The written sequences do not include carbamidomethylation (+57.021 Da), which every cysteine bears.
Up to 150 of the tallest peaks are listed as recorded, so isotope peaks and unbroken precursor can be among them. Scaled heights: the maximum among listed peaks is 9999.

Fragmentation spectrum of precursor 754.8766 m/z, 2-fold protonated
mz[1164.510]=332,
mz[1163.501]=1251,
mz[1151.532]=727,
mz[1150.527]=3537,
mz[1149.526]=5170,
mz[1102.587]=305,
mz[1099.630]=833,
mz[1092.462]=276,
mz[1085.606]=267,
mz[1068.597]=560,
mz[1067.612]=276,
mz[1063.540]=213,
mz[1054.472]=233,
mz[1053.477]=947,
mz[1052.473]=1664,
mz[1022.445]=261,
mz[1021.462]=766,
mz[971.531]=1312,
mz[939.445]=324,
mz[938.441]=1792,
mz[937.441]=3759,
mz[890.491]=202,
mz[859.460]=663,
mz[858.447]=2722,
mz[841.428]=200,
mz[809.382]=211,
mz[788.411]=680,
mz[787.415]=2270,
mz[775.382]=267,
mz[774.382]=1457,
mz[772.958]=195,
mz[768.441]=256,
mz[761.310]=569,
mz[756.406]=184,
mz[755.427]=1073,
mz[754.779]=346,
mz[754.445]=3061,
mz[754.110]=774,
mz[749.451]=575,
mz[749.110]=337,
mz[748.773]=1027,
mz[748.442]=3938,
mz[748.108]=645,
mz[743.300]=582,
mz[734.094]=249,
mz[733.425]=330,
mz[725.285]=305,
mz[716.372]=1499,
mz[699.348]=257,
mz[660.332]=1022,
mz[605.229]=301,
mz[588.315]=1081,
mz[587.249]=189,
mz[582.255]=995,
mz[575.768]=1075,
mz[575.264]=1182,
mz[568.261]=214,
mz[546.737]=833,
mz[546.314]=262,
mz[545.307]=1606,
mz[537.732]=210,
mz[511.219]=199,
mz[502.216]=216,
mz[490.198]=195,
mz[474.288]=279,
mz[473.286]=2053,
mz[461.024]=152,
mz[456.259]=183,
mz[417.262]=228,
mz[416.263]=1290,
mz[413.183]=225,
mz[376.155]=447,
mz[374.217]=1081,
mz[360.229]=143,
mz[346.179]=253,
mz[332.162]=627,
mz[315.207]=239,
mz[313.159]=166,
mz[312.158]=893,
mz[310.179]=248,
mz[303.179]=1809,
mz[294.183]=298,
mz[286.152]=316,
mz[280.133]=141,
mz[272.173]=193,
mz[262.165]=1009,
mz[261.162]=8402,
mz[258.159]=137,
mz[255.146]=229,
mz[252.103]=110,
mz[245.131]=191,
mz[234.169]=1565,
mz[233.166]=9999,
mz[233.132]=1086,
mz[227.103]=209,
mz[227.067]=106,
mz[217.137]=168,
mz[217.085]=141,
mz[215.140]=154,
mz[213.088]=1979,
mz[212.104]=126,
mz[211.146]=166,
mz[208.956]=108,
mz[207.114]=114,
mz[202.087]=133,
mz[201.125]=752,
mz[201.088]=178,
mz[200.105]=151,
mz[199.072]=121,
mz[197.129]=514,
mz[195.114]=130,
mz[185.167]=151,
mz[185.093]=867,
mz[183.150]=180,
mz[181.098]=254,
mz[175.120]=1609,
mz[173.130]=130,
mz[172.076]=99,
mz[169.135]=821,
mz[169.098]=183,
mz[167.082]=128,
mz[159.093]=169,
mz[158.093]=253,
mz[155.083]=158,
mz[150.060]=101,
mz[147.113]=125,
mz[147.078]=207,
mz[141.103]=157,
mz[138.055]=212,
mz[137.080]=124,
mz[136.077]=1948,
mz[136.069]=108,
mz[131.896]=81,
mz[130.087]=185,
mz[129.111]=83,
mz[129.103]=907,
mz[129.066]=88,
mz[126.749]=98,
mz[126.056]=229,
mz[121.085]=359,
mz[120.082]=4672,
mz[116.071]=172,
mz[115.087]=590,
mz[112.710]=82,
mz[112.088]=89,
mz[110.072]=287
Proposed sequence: FLVPDYNDEIRQ
Estimated confidence: 0.99
Modified residues: none; Formula: C68H101N17O22; Error: +5.3 ppm; Share of listed intensity explained: 55%; Bond coverage: 10 of 11; Source protein: KH domain-containing, RNA-binding, signal transduction-associated protein 2 (KHDRBS2, Q5VWX1); Protein positions: 158-169; Taxon: Homo sapiens; Neutral mass: 1507.739 Da; Order taken from the database: F1-L2
Identified fragments:
112.088,imm(R-NH3)
120.082,imm(F)
121.085,imm(F) isotope
129.066,y1-H2O
136.077,imm(Y)
137.080,imm(Y) isotope
147.078,y1
169.135,internal VP-CO
185.093,internal PD-CO
197.129,internal VP
213.088,internal PD
233.166,a2
234.169,a2 isotope
261.162,b2
262.165,b2 isotope
286.152,y2-NH3
303.179,y2
312.158,internal VPD
313.159,internal VPD isotope
360.229,b3
376.155,internal PDY
416.263,y3
490.198,internal PDYN
545.307,y4
546.314,y4 isotope
575.264,y9++
575.768,y9++ isotope
660.332,y5
774.382,y6
775.382,y6 isotope
937.441,y7
938.441,y7 isotope
939.445,y7 2nd isotope
1052.473,y8
1053.477,y8 isotope
1054.472,y8 2nd isotope
1149.526,y9
1150.527,y9 isotope
1151.532,y9 2nd isotope

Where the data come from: The analysed material came from Homo sapiens. Dissociation method: HCD.